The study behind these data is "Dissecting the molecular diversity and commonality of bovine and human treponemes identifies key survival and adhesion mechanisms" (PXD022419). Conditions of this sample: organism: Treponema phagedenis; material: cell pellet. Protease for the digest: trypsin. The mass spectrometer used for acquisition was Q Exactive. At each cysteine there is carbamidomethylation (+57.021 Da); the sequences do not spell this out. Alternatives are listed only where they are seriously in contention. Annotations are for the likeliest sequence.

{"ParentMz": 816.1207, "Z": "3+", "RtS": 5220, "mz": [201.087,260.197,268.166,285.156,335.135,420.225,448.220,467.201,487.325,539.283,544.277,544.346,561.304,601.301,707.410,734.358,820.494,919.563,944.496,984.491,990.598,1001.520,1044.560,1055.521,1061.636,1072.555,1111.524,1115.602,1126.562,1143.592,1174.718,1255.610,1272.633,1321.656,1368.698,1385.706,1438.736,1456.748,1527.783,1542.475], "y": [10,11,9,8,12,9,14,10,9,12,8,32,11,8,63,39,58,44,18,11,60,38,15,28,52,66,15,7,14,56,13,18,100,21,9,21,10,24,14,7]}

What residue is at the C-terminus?
Lysine, symbol K.

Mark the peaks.
260.197 y2 +LK, 487.325 y4 +NI, 544.346 y5 +G, 707.410 y6 +Y, 820.494 y7 +L, 919.563 y8 +V, 990.598 y9 +A, 1061.636 y10 +A, 1174.718 y11 +L, 467.201 b5, 734.358 b8 +PGL, 944.496 b10 +PL, 1001.520 b11 +G, 1072.555 b12 +A, 1143.592 b13 +A, 1272.633 b14 +E, 1385.706 b15 +L, 1456.748 b16 +A, 1527.783 b17 +A, 984.491 b11-NH3, 1055.521 b12-NH3, 1126.562 b13-NH3, 1255.610 b14-NH3, 1368.698 b15-NH3, 1438.736 b16-H2O, 1044.560 a12, 1115.602 a13, 201.087 internal AE, 268.166 internal PGL, 285.156 internal GNI, 335.135 internal YGN, 448.220 internal LYGN, 539.283 internal PLGAAE

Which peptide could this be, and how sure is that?
ANSGHPGLPLGAAELAAVLYGNILK
Certainty: confident, 99%
Also possible: none close

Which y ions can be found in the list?
y2, y4, y5, y6, y7, y8, y9, y10 and y11.

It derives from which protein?
Transketolase (tkt, A0A0B7GWP7, Treponema phagedenis), residues 24 to 48.

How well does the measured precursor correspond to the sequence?
Theoretical m/z = 816.1199, thus error = +0.9 ppm.